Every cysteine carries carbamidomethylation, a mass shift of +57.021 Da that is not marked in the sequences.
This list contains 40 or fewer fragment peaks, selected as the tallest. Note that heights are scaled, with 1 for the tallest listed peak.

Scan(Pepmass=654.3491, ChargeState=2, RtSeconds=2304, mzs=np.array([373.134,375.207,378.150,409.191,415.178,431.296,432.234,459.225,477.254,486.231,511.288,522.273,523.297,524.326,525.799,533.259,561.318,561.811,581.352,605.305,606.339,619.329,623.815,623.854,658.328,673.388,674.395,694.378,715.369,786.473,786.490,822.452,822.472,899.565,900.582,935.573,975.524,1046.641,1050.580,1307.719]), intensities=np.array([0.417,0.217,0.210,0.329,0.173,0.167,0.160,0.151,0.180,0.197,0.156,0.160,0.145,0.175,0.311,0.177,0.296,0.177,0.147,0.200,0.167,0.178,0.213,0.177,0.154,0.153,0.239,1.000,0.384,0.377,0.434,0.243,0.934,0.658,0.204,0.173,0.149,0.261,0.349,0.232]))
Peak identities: 694.38 = y6, 822.47 = y7, 935.57 = y8, 1050.58 = y9, 525.80 = y9²⁺, 561.32 = y10²⁺, 373.13 = b4, 486.23 = b5, 715.37 = b7, 975.52 = b9
Sequence: ADADLKTFLDAK, probability 0.99
Mods: none
Elemental formula: C58H94N14O20
Precursor error: +5.2 ppm
Intensity explained: 39%
Bonds covered: 7 of 11
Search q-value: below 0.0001
Species: Chryseobacterium nematophagum

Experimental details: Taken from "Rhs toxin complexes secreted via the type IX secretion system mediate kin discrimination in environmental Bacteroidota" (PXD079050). The sample was sourced from Chryseobacterium nematophagum. The peptides come from proteins digested with trypsin. Instrument for these spectra: timsTOF HT.